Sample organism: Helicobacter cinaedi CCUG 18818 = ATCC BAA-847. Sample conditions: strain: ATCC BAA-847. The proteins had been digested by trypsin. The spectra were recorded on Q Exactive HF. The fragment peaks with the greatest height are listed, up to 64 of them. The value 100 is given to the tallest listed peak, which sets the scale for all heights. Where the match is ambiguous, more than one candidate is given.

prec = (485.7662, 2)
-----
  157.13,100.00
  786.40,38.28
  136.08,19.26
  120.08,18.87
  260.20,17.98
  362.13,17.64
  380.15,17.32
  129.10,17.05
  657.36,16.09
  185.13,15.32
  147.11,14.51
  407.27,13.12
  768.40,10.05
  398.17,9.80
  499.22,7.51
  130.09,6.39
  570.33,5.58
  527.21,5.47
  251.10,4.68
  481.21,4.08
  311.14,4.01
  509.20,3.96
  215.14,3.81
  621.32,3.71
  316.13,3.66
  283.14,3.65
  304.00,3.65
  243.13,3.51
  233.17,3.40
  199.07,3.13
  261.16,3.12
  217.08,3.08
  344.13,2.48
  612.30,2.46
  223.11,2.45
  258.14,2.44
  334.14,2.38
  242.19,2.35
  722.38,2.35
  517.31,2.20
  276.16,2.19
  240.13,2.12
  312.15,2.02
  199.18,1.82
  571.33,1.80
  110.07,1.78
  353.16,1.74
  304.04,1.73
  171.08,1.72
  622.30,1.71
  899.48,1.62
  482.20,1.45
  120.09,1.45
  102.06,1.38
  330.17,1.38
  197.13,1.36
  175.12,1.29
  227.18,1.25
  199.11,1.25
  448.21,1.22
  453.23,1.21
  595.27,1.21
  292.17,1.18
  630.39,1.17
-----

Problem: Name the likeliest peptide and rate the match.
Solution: AIESYFLK
Assignment confidence: 99%
Alternatives: none

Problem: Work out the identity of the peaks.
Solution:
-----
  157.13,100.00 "a2"
  786.40,38.28 "y6"
  136.08,19.26 "imm(Y)"
  120.08,18.87 "imm(F)"
  260.20,17.98 "y2"
  362.13,17.64 "internal-ESY-H2O"
  380.15,17.32 "internal-ESY"
  129.10,17.05 "y1-H2O"
  657.36,16.09 "y5"
  185.13,15.32 "b2"
  147.11,14.51 "y1"
  407.27,13.12 "y3"
  768.40,10.05 "y6-H2O"
  398.17,9.80 "internal-SYF"
  499.22,7.51 "?"
  130.09,6.39 "y1-NH3"
  570.33,5.58 "y4"
  527.21,5.47 "internal-ESYF"
  251.10,4.68 "internal-SY"
  481.21,4.08 "?"
  311.14,4.01 "internal-YF"
  509.20,3.96 "?"
  215.14,3.81 "internal-IE-CO"
  621.32,3.71 "?"
  316.13,3.66 "?"
  283.14,3.65 "internal-YF-CO"
  304.00,3.65 "?"
  243.13,3.51 "internal-IE"
  233.17,3.40 "internal-FL-CO"
  199.07,3.13 "internal-ES-H2O"
  261.16,3.12 "internal-FL"
  217.08,3.08 "internal-ES"
  344.13,2.48 "?"
  612.30,2.46 "?"
  223.11,2.45 "internal-SY-CO"
  258.14,2.44 "?"
  334.14,2.38 "?"
  242.19,2.35 "y2-H2O"
  722.38,2.35 "?"
  517.31,2.20 "?"
  276.16,2.19 "?"
  240.13,2.12 "?"
  312.15,2.02 "internal-IES-H2O"
  199.18,1.82 "?"
  571.33,1.80 "?"
  110.07,1.78 "?"
  353.16,1.74 "?"
  304.04,1.73 "?"
  171.08,1.72 "?"
  622.30,1.71 "?"
  899.48,1.62 "y7"
  482.20,1.45 "?"
  120.09,1.45 "?"
  102.06,1.38 "imm(E)"
  330.17,1.38 "internal-IES"
  197.13,1.36 "?"
  175.12,1.29 "?"
  227.18,1.25 "?"
  199.11,1.25 "?"
  448.21,1.22 "?"
  453.23,1.21 "?"
  595.27,1.21 "?"
  292.17,1.18 "?"
  630.39,1.17 "?"
-----

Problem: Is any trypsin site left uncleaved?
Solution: Missed cleavages: none.